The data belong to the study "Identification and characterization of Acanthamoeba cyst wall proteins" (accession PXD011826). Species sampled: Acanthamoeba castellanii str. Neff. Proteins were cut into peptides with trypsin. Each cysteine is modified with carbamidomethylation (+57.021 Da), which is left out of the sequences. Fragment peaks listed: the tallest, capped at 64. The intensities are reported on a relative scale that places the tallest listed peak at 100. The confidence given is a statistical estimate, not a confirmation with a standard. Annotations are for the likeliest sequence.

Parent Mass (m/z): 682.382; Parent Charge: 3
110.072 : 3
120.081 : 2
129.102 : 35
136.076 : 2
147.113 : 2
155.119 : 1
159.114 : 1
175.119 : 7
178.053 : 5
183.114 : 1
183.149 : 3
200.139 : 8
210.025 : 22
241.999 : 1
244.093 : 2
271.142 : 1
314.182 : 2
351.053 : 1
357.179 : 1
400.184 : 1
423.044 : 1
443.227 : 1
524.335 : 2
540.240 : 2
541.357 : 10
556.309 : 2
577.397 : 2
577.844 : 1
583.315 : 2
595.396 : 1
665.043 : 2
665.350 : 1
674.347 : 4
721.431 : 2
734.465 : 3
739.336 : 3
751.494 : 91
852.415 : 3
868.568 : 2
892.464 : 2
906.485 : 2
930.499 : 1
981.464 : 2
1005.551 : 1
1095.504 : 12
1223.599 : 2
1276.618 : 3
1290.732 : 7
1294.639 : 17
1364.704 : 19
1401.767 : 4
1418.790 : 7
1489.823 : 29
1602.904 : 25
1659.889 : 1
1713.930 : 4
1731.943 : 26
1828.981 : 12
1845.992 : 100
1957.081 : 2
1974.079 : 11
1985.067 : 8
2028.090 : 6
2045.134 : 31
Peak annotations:
175.119,y(1)
541.357,y(4)
751.494,y(6)
1290.732,y(11)
1418.790,y(12)
1489.823,y(13)
1602.904,y(14)
1731.943,y(15)
1845.992,y(16)
1974.079,y(17)
200.139,b(2)
314.182,b(3)
443.227,b(4)
556.309,b(5)
892.464,b(8)
1005.551,b(9)
1294.639,b(12)
524.335,y(4)-NH3
734.465,y(6)-NH3
1401.767,y(12)-NH3
1713.930,y(15)-H2O
1828.981,y(16)-NH3
183.114,b(2)-NH3
1276.618,b(12)-H2O
2045.134,precursor
244.093,int NE
357.179,int NEL
110.072,immonium H
Proposed sequence: AKNELAQHLSSDPLPLRR
ID confidence: confident
Modifications: none; Chemical formula: C88H149N29O27; Bond coverage: 12 of 17; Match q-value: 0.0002; Measured neutral mass: 2044.124 Da; Residues the ladder does not order: S10-D12, P13-L14, P15-R17